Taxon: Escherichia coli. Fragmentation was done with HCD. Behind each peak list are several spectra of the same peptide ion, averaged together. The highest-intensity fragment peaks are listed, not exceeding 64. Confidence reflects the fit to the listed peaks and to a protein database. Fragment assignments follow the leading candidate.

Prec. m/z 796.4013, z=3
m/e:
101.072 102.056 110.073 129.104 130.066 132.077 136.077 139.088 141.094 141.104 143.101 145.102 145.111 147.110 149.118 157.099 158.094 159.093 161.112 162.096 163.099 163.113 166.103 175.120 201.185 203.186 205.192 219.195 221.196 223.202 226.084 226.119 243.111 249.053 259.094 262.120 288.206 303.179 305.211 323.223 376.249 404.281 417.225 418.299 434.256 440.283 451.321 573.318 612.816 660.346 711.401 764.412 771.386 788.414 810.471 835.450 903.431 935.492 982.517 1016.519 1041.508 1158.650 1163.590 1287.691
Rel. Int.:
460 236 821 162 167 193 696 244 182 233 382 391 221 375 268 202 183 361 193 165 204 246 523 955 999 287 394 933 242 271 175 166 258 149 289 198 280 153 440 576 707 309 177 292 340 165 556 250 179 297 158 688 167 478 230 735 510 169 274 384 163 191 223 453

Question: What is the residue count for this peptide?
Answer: It contains 19 residues.

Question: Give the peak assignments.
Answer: 175.120: y1 +R, 303.179: y2 +Q, 417.225: y3 +N, 573.318: y5 +GV, 660.346: y6 +S, 788.414: y7 +Q, 903.431: y8 +D, 1016.519: y9 +L, 1163.590: y10 +F, 376.249: b1 +(itraq8)-A, 764.412: b5, 835.450: b6 +A, 982.517: b7 +F, 158.094: y1-NH3, 771.386: y7-NH3, 101.072: imm. Q, 305.211: tag ion

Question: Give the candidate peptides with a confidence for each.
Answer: (itraq8)-ATTADAFNQFLDQSGVNQR
Estimated probability: 99%

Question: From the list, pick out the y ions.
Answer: y1, y2, y3, y5, y6, y7, y8, y9 and y10.

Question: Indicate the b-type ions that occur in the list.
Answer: b1, b5, b6 and b7.

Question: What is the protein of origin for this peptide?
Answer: Phosphoenolpyruvate synthase (ppsA, P23538), residues 50 to 68.